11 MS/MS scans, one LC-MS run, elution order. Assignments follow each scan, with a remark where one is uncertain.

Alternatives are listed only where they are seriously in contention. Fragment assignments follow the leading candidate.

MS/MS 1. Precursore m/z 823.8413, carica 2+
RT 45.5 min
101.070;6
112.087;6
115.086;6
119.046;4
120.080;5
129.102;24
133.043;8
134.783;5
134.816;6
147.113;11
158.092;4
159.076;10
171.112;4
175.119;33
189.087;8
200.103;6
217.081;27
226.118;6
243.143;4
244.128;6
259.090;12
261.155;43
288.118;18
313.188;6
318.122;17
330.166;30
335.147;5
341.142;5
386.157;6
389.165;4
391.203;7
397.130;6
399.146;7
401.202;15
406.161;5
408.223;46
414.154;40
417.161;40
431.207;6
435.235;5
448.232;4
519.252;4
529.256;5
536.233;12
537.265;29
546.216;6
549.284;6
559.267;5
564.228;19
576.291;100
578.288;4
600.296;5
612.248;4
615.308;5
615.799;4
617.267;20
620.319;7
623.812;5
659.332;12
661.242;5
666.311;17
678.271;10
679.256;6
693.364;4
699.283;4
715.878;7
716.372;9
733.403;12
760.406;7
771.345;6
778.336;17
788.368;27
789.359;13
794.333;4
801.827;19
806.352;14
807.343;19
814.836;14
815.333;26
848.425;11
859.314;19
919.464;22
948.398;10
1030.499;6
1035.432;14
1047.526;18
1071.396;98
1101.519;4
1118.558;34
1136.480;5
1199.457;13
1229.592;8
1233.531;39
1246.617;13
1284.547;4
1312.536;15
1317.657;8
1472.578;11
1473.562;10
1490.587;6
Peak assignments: 101.070 is imm. Q, 112.087 is imm. R-NH3, 133.043 is imm. C(cam), 158.092 is y1-NH3, 175.119 is y1, 318.122 is y2-NH3, 335.147 is y2, 341.142 is b7-H2O^2, 386.157 is a4, 397.130 is b4-NH3, 414.154 is b4, 431.207 is y3-NH3, 448.232 is y3, 559.267 is y4-NH3, 576.291 is y4, 612.248 is b6, 617.267 is y10^2, 699.283 is b7, 771.345 is y6-NH3, 788.368 is y6, 814.836 is precursor-H2O^2, 815.333 is precursor-NH3^2, 859.314 is b8, 948.398 is y7, 1035.432 is y8, 1071.396 is b10, 1136.480 is y9, 1199.457 is b11, 1233.531 is y10, 1284.547 is a12, 1312.536 is b12, 1472.578 is b13
Leading candidate: C[Pyro-carbamidomethyl]GGRPTSC[Carbamidomethyl]PDQLC[Carbamidomethyl]R, 70%; none of these, 30%

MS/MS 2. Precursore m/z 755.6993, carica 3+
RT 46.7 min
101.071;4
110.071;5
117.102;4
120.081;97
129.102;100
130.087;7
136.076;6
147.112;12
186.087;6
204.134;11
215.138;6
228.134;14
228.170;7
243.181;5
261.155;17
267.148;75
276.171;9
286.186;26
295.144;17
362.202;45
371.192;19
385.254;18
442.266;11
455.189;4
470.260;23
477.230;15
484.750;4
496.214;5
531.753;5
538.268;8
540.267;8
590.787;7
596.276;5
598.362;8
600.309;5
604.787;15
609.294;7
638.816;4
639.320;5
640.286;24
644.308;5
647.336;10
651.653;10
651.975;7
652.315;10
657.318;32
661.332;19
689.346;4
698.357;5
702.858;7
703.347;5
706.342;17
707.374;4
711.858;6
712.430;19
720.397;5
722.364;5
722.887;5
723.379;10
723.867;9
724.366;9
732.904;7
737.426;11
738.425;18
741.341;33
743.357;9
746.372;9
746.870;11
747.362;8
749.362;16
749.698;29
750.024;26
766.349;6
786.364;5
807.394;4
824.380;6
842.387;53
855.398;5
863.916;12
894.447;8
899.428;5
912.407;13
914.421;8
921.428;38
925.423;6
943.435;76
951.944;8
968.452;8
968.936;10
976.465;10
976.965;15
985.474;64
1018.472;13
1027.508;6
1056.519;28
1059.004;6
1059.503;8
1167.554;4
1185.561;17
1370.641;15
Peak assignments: 101.071 is imm. Q, 120.081 is imm. F, 129.102 is y1-H2O, 130.087 is y1-NH3, 136.076 is imm. Y, 147.112 is y1, 186.087 is internal GQ, 204.134 is y2, 215.138 is internal LT, 261.155 is y3, 267.148 is a2, 276.171 is internal FK, 295.144 is b2, 362.202 is y4, 371.192 is internal QEL, 477.230 is y5, 531.753 is b9-NH3^2, 538.268 is b4, 540.267 is b9^2, 596.276 is b10-NH3^2, 604.787 is b10^2, 640.286 is y6, 657.318 is y12^2, 661.332 is b11^2, 703.347 is b12-NH3^2, 706.342 is y19^3, 711.858 is b12^2, 741.341 is y7, 749.362 is precursor-H2O^3, 749.698 is precursor-H2O^3 M+1, 766.349 is b6, 824.380 is y8-H2O, 842.387 is y8, 855.398 is y16-NH3^2, 863.916 is y16^2, 894.447 is b7, 921.428 is y17^2, 925.423 is y9-H2O, 943.435 is y9, 951.944 is b16^2, 976.465 is y18-H2O^2, 976.965 is y18-NH3^2, 985.474 is y18^2, 1056.519 is y10, 1059.004 is y19^2, 1059.503 is y19^2 M+1, 1167.554 is y11-H2O, 1185.561 is y11, 1370.641 is y13
Leading candidate: FFKDNNKGQELTTTYDTGGK selected as M+1, 99%

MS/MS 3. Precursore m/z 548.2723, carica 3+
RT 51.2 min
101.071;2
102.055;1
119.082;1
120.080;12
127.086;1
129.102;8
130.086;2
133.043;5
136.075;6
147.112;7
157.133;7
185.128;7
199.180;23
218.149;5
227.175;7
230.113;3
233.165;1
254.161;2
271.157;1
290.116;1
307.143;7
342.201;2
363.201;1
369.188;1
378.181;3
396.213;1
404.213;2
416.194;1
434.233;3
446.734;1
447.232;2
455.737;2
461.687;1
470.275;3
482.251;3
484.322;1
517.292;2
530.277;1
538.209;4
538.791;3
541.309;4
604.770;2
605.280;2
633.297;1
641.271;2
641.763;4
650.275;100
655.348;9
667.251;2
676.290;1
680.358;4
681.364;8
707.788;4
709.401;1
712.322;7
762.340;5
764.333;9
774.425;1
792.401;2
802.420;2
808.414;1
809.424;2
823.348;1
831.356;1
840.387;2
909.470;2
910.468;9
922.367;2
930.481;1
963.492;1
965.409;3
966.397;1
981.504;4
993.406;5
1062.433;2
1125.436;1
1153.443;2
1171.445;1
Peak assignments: 101.071 is imm. Q, 102.055 is imm. E, 120.080 is imm. F, 136.075 is imm. Y, 271.157 is b5^2, 363.201 is y3, 434.233 is y4, 470.275 is b4, 541.309 is b5, 655.348 is b6, 712.322 is y6, 774.425 is a7, 802.420 is b7, 823.348 is y7-NH3, 840.387 is y7, 930.481 is b8
Leading candidate: RAEIANFQYDASTR selected as M+1, 85%; none of these, 15%

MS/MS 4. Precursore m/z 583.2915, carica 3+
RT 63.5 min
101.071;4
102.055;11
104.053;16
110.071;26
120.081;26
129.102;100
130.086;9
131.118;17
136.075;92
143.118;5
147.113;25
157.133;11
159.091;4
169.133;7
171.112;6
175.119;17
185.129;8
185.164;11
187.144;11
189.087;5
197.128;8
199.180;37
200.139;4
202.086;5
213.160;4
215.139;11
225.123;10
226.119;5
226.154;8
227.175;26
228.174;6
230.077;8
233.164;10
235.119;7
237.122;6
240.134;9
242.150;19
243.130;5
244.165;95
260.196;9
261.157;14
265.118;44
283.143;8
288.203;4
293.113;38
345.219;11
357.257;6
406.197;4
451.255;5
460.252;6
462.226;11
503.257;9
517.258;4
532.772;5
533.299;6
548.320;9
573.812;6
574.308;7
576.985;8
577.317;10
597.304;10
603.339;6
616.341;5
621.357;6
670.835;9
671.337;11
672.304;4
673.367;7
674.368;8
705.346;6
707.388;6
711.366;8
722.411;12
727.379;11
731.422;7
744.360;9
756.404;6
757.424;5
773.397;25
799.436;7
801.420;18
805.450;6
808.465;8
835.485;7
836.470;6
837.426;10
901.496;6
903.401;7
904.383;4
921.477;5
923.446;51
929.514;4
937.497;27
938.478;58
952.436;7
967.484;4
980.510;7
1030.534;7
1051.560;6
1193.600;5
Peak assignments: 102.055 is imm. E, 104.053 is imm. M, 120.081 is imm. F, 129.102 is y1-H2O, 130.086 is y1-NH3, 136.075 is imm. Y, 147.113 is y1, 261.157 is y2, 265.118 is a2, 293.113 is b2, 406.197 is b3, 451.255 is y8^2, 597.304 is y10^2, 670.835 is y11^2, 671.337 is y11^2 M+1, 727.379 is y12^2, 773.397 is y7, 901.496 is y8, 1030.534 is y9, 1193.600 is y10
Leading candidate: YELFYEKPNVAMNK selected as M+2, 99%

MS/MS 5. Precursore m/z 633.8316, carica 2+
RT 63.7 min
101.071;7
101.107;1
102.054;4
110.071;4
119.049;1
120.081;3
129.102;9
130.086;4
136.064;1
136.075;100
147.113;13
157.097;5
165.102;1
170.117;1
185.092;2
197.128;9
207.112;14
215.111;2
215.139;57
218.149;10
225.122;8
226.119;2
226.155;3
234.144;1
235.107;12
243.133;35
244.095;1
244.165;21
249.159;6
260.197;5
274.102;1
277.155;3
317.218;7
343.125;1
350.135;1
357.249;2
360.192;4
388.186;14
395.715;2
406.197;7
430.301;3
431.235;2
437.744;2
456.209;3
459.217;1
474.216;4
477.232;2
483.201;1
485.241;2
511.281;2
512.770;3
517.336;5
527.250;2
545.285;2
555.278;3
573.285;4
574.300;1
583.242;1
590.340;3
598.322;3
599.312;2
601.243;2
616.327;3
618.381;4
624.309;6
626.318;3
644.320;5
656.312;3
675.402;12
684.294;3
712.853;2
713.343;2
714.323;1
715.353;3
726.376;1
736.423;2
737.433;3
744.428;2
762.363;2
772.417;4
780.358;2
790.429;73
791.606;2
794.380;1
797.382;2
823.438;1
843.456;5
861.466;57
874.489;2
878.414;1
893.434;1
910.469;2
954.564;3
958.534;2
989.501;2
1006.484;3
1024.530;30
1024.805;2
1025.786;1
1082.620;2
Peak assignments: 101.107 is imm. K, 102.054 is a1, 129.102 is y1-H2O, 130.086 is y1-NH3, 136.075 is imm. Y, 147.113 is y1, 207.112 is internal YA-CO, 215.139 is a2, 218.149 is y2, 225.122 is b2-H2O, 235.107 is internal YA, 243.133 is b2, 249.159 is internal LY-CO, 274.102 is internal N[Deamidated]GT, 277.155 is internal LY, 317.218 is y3, 350.135 is internal YAN[Deamidated], 388.186 is b3-H2O, 395.715 is y8^2, 406.197 is b3, 430.301 is y4, 431.235 is y9^2, 477.232 is b4, 512.770 is y10^2, 517.336 is y5, 618.381 is y6, 675.402 is y7, 772.417 is y8-H2O, 790.429 is y8, 843.456 is y9-H2O, 861.466 is y9, 1024.530 is y10
Leading candidate: ELYAN[Deamidated]GTSLVAK, 99%

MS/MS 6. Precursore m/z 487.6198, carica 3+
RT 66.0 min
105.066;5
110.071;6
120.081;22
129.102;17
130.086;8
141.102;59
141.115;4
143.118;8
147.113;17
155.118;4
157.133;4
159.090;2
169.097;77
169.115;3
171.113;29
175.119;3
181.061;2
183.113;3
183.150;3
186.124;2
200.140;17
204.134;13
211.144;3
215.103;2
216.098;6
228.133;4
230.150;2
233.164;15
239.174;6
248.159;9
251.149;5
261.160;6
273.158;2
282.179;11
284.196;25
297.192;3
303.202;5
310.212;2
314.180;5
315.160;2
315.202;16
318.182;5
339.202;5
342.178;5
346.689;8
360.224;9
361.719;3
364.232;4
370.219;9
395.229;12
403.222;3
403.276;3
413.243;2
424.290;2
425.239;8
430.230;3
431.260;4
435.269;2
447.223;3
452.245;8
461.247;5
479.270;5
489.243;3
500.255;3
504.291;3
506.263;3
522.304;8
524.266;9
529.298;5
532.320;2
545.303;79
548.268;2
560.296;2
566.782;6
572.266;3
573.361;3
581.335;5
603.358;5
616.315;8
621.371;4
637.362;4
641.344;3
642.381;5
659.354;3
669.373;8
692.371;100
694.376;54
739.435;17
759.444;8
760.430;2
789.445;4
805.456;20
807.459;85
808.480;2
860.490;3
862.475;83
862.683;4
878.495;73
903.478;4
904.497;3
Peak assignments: 110.071 is imm. H, 129.102 is y1-H2O, 130.086 is y1-NH3, 147.113 is y1, 200.140 is y2-H2O, 251.149 is b2, 297.192 is y3-H2O, 315.202 is y3, 364.232 is b3, 370.219 is y7^2, 430.230 is y4, 435.269 is b4, 504.291 is b5-H2O, 522.304 is b5, 529.298 is y5, 603.358 is b6-H2O, 621.371 is b6, 642.381 is y6, 739.435 is y7
Leading candidate: IHLASVTPLVDPAK, 90%

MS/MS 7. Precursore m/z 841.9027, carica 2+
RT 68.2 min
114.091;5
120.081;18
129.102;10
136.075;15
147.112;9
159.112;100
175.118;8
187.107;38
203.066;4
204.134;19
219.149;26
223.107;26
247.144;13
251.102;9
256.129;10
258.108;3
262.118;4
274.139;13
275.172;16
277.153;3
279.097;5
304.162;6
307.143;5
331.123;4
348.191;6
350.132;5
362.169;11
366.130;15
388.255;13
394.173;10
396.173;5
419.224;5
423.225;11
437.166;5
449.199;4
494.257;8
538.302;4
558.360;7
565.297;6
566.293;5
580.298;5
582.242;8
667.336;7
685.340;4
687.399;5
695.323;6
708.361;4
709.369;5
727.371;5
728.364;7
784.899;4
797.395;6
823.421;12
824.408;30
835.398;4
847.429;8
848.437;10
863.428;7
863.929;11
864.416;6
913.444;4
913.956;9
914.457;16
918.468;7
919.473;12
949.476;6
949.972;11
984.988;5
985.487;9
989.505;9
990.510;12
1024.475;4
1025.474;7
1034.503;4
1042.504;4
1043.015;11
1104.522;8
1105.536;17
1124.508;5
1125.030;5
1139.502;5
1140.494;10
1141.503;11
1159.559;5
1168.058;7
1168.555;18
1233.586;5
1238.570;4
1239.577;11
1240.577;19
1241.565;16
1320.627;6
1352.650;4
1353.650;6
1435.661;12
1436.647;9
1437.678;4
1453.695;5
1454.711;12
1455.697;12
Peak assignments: 120.081 is imm. F, 129.102 is y1-H2O, 147.112 is y1, 187.107 is y2-NH3, 204.134 is y2, 219.149 is a2, 247.144 is b2, 258.108 is internal DAA, 275.172 is y3, 331.123 is internal DSQ, 350.132 is internal FDS, 362.169 is b3, 388.255 is y4, 449.199 is b4, 558.360 is y6, 687.399 is y7, 847.429 is y8, 848.437 is y8 M+1, 918.468 is y9, 919.473 is y9 M+1, 989.505 is y10, 990.510 is y10 M+1, 1104.522 is y11, 1105.536 is y11 M+1
Leading candidate: VFDSQDAAC[Carbamidomethyl]EGILAGK selected as M+2, 95%

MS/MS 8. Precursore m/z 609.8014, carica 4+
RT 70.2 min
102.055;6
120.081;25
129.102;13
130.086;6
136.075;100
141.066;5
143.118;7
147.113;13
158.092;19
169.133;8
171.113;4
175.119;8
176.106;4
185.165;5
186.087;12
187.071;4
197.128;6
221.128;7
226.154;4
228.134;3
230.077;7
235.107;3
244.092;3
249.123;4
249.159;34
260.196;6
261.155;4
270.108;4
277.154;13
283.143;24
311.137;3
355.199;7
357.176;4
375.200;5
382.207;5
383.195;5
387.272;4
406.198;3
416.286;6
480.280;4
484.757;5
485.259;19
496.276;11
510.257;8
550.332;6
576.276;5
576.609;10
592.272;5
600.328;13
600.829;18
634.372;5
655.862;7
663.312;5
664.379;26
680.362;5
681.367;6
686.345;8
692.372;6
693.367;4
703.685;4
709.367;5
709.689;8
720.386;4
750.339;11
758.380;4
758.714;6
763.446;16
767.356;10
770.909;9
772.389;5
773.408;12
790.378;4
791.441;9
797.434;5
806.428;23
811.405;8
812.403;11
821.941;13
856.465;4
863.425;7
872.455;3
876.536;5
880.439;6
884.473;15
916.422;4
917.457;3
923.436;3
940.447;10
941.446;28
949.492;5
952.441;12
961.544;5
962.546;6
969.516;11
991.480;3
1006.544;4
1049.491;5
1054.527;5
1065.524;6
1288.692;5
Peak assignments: 102.055 is imm. E, 120.081 is imm. F, 129.102 is y1-H2O, 130.086 is y1-NH3, 136.075 is imm. Y, 147.113 is y1, 228.134 is internal GVA, 260.196 is y2, 283.143 is a2, 311.137 is b2, 357.176 is internal EGVA, 416.286 is y4, 655.862 is y11^2, 720.386 is y12^2, 758.380 is y20^3, 758.714 is y20^3 M+1, 770.909 is y13^2, 806.428 is y14^2, 884.473 is y16^2, 1054.527 is y19-H2O^2
Leading candidate: YFDNEGVATEHRPIFEN[Deamidated]GVLK, 95%

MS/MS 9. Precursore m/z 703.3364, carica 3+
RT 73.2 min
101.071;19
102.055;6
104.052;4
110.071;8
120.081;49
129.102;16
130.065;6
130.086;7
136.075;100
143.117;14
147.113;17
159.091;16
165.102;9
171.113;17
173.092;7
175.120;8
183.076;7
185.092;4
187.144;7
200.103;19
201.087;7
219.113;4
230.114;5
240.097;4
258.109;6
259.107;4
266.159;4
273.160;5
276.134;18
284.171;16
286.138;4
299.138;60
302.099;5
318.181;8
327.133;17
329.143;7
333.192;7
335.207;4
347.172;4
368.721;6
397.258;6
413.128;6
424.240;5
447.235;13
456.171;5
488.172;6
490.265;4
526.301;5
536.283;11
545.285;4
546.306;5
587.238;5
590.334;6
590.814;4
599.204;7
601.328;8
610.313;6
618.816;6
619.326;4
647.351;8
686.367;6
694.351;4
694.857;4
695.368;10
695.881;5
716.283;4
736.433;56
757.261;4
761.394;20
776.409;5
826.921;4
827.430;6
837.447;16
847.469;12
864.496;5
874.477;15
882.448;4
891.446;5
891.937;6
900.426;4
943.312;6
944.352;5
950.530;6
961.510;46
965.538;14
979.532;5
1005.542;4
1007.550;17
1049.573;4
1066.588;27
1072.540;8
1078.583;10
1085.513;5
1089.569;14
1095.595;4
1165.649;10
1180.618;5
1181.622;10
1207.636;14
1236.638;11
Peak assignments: 101.071 is imm. Q, 102.055 is imm. E, 110.071 is imm. H, 129.102 is y1-H2O, 130.086 is y1-NH3, 136.075 is imm. Y, 147.113 is y1, 159.091 is imm. W, 266.159 is y2-H2O, 284.171 is y2, 299.138 is a2, 302.099 is internal EN[Deamidated]G, 327.133 is b2, 368.721 is y6^2, 397.258 is y3, 424.240 is y7-NH3^2, 456.171 is b3, 526.301 is y4, 736.433 is y6, 757.261 is b6, 826.921 is y14^2, 827.430 is y14^2 M+1, 847.469 is y7-NH3, 864.496 is y7, 882.448 is y15-H2O^2, 891.446 is y15^2, 965.538 is y8, 1049.573 is y9-NH3, 1066.588 is y9, 1165.649 is y10
Leading candidate: YYEN[Deamidated]GEWVTTQPLEIHK, 95%

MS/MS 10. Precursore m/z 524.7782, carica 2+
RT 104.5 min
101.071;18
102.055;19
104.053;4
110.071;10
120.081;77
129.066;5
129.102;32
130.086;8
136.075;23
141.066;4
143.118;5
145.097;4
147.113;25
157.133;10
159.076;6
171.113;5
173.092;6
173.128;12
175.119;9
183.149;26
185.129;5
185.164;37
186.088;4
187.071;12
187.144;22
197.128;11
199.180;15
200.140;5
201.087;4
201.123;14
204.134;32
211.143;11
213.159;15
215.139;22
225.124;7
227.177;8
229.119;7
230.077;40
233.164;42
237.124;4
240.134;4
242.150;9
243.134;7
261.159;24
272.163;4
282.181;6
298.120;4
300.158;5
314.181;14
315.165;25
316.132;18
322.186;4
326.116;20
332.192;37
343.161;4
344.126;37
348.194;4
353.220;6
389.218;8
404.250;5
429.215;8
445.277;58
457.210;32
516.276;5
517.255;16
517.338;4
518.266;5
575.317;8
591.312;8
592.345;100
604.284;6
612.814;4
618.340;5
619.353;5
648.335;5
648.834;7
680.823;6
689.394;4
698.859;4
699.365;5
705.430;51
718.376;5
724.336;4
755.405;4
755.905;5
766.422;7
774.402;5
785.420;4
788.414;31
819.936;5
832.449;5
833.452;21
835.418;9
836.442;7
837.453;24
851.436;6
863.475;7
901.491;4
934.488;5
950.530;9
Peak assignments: 101.071 is imm. Q, 120.081 is imm. F, 129.102 is y1-H2O, 130.086 is y1-NH3, 147.113 is y1, 204.134 is y2, 314.181 is y3-H2O, 315.165 is y3-NH3, 316.132 is a3, 326.116 is b3-H2O, 332.192 is y3, 344.126 is b3, 353.220 is y6^2, 389.218 is internal FIQ, 429.215 is a4, 445.277 is y4, 457.210 is b4, 575.317 is y5-NH3, 592.345 is y5, 604.284 is b5, 705.430 is y6
Leading candidate: C[Pyro-carbamidomethyl]SILFIQGK, 70%; none of these, 30%

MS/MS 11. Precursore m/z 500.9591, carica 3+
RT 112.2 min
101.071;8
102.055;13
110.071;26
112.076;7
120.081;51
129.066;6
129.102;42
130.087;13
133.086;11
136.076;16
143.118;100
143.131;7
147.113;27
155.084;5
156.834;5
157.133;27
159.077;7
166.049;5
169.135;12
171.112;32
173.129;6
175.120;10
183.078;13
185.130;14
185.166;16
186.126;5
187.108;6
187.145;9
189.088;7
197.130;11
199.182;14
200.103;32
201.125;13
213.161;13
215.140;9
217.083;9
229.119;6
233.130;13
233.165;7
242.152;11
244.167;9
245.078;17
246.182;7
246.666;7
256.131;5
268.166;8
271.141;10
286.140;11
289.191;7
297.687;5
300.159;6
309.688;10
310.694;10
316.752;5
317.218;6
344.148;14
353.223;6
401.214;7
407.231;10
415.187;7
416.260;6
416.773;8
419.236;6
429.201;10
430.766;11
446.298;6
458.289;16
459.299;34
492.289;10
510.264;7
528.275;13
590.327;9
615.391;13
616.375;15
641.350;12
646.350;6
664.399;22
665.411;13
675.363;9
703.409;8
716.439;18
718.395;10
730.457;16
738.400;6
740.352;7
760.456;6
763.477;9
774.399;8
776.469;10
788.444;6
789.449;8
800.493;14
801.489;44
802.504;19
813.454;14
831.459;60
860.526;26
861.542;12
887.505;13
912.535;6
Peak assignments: 102.055 is imm. E, 120.081 is imm. F, 129.102 is y1-H2O, 130.087 is y1-NH3, 147.113 is y1, 157.133 is a2, 185.130 is b2, 215.140 is y4-NH3^2, 246.182 is y2, 429.201 is b4, 430.766 is y8^2, 446.298 is y4, 510.264 is b5-H2O, 528.275 is b5, 641.350 is b6, 664.399 is y6, 738.400 is b7, 763.477 is y7, 860.526 is y8
Leading candidate: ALEDVLPVAFSIVK, 75%; ALDEVLPVAFSIVK, 15%
More than one peptide fits the precursor and some of the fragments.

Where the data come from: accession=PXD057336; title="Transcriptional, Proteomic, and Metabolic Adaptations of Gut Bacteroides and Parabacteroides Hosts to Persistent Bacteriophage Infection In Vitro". Cleavage enzyme: trypsin. Instrument used: Orbitrap Exploris 480. Fragmentation used: HCD.